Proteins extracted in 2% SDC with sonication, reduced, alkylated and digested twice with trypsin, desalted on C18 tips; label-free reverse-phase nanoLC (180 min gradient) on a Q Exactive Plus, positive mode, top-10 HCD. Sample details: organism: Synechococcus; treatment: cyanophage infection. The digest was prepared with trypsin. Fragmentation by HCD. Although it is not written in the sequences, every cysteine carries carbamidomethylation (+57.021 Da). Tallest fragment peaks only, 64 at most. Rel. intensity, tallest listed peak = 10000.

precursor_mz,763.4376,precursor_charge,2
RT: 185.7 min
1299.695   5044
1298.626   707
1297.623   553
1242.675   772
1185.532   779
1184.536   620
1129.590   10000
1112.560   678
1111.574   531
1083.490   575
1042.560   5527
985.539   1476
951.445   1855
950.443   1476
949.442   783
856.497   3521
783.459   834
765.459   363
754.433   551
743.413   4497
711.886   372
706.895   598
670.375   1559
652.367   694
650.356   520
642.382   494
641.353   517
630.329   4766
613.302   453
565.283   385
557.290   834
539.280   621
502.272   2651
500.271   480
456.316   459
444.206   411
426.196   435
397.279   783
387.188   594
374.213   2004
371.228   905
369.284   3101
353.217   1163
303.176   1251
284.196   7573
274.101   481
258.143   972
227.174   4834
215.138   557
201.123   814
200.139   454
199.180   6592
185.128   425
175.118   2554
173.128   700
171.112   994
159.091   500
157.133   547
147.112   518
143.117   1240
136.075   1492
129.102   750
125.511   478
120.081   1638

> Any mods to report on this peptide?
No modifications to list.

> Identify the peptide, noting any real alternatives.
LLGLSGELLQQAQR - 99%

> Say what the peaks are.
ion	m/z
internal-LG-28	143.117
internal-LG	171.112
internal-LS-28	173.128
y1	175.118
a2	199.180
internal-LS	201.123
b2	227.174
internal-GLS	258.143
internal-SGE	274.101
b3	284.196
y2	303.176
a4	369.284
internal-LGLS	371.228
y3	374.213
internal-LSGE	387.188
b4	397.279
y4	502.272
y5-17	613.302
y5	630.329
y12-18^2	641.353
a7	642.382
y12^2	650.356
b7-18	652.367
b7	670.375
y13^2	706.895
y6	743.413
precursor-18^2	754.433
b8	783.459
y7	856.497
y8	985.539
y9	1042.560
y10-18	1111.574
y10-17	1112.560
y10	1129.590
y11	1242.675
y12	1299.695